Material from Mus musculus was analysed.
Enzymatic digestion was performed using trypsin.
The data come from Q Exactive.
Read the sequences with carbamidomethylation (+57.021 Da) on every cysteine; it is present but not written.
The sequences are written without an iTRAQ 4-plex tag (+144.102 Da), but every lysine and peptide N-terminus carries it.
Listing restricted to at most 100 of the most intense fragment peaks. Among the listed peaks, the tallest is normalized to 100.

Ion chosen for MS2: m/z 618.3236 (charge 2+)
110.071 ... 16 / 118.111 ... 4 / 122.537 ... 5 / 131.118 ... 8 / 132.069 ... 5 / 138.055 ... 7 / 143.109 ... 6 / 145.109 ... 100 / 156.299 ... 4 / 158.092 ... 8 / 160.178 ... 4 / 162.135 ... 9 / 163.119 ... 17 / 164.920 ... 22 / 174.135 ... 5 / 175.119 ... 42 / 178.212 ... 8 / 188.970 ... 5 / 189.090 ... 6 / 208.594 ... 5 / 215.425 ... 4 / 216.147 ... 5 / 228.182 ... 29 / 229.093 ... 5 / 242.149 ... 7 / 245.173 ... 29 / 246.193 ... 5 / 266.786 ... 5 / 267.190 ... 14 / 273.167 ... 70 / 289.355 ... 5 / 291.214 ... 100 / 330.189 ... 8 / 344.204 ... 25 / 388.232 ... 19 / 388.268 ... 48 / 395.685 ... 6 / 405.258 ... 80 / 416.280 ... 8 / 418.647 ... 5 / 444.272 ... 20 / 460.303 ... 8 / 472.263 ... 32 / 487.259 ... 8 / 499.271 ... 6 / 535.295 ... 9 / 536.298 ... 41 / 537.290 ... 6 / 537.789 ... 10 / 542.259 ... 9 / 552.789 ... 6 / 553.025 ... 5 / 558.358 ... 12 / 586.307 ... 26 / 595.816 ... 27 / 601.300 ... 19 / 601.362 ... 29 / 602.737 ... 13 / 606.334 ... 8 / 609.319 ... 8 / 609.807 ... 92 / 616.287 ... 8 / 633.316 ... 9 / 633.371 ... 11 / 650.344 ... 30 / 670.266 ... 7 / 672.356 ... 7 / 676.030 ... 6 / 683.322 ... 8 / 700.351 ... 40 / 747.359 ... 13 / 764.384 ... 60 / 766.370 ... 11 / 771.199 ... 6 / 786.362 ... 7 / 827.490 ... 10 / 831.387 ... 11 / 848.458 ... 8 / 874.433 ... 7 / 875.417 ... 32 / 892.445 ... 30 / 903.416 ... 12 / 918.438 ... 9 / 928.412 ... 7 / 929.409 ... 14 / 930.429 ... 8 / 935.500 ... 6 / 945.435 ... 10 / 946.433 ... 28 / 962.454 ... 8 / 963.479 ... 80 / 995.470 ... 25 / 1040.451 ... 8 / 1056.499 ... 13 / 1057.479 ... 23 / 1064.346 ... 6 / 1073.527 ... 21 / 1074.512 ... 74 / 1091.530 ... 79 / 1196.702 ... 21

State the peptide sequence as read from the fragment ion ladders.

The precursor's neutral mass is 1234.633 Da, given m/z 618.3236 and charge 2+.

The y-ion series, read from the C-terminus, with a start of 19.018 (water plus a proton):
y1 291.214: +272.196 = K(+144.10)
y2 405.258: +114.044 = N
y3 536.298: +131.040 = M
y4 650.344: +114.046 = N
y5 764.384: +114.040 = N
y6 892.445: +128.061 = Q
y7 963.479: +71.034 = A
Going from the last y ion to the whole peptide (MH+): 272.16 = Q with the terminal +144.10

The b series is read from the N-terminus and starts from a proton (1.007):
b1 273.167: +272.160 = Q with the terminal +144.10
b2 344.204: +71.037 = A
b3 472.263: +128.059 = Q
b4 586.307: +114.044 = N
b5 700.351: +114.044 = N
b6 831.387: +131.036 = M
b7 945.435: +114.048 = N
Last b ion to MH+ minus water: 272.19 = K(+144.10)

The peptide that matches is QAQNNMNK, with a calculated mass of 1234.633 Da.

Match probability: 99%
Peak annotations: {"cleaved tag": 145.109, "internal NN": 229.093, "a_1": 245.173, "b_1": 273.167, "y_1": 291.214, "b_2": 344.204, "y_2-NH3": 388.232, "y_2": 405.258, "a_3": 444.272, "b_3": 472.263, "y_3": 536.298, "b_4": 586.307, "p-H2O²⁺": 609.319, "p-NH3²⁺": 609.807, "y_4-NH3": 633.316, "y_4": 650.344, "a_5": 672.356, "b_5-NH3": 683.322, "b_5": 700.351, "y_5-NH3": 747.359, "y_5": 764.384, "b_6": 831.387, "y_6-NH3": 875.417, "y_6": 892.445, "b_7-NH3": 928.412, "b_7": 945.435, "y_7": 963.479}